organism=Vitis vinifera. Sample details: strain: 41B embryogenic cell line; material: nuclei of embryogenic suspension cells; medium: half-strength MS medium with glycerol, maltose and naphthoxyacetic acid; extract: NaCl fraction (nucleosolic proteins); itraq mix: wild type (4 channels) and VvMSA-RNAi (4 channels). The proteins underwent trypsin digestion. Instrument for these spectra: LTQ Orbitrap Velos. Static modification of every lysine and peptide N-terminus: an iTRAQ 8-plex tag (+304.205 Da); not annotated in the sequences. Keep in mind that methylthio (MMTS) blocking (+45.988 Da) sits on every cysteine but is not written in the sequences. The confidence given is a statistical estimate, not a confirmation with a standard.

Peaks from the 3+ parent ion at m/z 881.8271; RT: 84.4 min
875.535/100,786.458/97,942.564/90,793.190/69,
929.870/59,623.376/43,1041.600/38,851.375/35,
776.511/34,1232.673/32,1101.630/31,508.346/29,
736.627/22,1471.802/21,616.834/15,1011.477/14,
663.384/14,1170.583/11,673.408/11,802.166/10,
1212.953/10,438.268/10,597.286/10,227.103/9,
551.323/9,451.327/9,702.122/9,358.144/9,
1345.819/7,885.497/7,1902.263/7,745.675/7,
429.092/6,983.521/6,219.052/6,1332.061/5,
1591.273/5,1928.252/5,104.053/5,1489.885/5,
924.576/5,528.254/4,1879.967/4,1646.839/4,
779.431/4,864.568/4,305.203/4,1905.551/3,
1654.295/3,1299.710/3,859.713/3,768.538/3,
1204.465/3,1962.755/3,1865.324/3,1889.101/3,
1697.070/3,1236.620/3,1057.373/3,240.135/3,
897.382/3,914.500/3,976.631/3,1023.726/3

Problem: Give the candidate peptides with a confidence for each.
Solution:
  NMIIVPEMIGSIVGVYN(+0.98)GK (99%)

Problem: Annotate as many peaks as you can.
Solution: 875.54 = b5, 786.46 = y4, 623.38 = y3, 1041.60 = y7, 1232.67 = b8, 1101.63 = b7, 508.35 = y2, 1471.80 = b11-18, 663.38 = b3, 227.10 = int. PE, 451.33 = y1, 358.14 = int. PEM, 885.50 = y5, 104.05 = Imm-M, 528.25 = int. PEMIG

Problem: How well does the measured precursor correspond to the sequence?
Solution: Calc. m/z 881.8285, error -1.6 ppm.